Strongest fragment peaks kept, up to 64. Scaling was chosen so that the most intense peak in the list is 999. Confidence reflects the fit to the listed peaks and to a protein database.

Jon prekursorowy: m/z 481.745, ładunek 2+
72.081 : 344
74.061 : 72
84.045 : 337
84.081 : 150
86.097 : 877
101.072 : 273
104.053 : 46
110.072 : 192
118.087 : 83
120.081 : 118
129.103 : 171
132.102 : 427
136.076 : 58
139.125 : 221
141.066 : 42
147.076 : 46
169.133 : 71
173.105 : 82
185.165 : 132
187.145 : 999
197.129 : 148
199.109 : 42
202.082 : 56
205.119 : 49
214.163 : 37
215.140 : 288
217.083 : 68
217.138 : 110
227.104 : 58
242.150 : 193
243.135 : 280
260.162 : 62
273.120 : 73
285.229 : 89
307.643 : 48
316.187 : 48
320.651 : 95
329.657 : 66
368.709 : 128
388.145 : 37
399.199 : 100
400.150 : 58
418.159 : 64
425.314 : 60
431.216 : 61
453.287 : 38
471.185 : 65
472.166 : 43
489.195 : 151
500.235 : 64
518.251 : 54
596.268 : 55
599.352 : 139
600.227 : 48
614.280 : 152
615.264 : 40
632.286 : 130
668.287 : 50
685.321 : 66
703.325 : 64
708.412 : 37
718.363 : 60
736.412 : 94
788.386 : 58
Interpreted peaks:
y(1) +L: 132.102
y(2) +Q: 260.162
b(2) +TL: 215.140
b(3) +T: 316.187
b(4) +D: 431.216
b(5) +S: 518.251
b(6) +N: 632.286
b(7) +A: 703.325
y(2)-H2O: 242.150
y(2)-NH3: 243.135
b(2)-H2O: 197.129
b(5)-H2O: 500.235
b(6)-H2O: 614.280
b(6)-NH3: 615.264
b(7)-H2O: 685.321
a(1): 74.061
a(2): 187.145
internal SN: 202.082
internal TD: 217.083
internal SNA: 273.120
internal DSNA: 388.145
internal TDSN: 418.159
imm. Q-NH3: 84.045
imm. L/I: 86.097
imm. Q: 101.072
Call: TLTDSNAQL (confidence 0.99)
PTMs: none; Cleavages seen: 7 of 8; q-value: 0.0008; Protein match: Centromere protein K (CENPK, Q9BS16); Location: 49-57; Taxon: Homo sapiens; Precursor neutral mass: 961.475 Da; Residues whose order the peaks leave open: T1-L2

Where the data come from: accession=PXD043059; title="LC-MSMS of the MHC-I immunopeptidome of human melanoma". Origin (species): Homo sapiens. Sample conditions: extract: MHC class I immunoprecipitated peptides. The peptides under study were measured in the absence of a protease digestion step. The data come from orbitrap.